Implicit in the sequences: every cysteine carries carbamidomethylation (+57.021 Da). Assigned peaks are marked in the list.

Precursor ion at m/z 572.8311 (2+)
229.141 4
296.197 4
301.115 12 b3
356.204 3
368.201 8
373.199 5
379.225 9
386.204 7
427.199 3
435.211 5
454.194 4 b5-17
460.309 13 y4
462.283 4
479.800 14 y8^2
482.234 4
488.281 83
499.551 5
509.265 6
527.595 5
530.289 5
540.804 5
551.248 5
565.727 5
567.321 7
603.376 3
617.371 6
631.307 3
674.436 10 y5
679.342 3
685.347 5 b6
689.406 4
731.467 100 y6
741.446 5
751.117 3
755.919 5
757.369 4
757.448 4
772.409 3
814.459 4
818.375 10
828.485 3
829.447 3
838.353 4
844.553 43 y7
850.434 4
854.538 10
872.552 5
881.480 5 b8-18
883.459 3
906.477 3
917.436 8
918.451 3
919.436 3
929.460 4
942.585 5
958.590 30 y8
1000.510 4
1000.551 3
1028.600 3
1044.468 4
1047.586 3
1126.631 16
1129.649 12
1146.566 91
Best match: GENLGK(hib)TIVK
ID confidence: 90%
Mass error: -2.0 ppm
Bond coverage: 5 of 9
Taxon: Mus musculus
Measured neutral mass: 1143.648 Da

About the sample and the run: Sampled organism(s): Mus musculus. Recorded for this sample: material: kidney. The sample was digested using trypsin. Instrument of acquisition: timsTOF Pro. Multiply charged fragments may be listed at their singly charged m/z, since the data were charge-deconvoluted.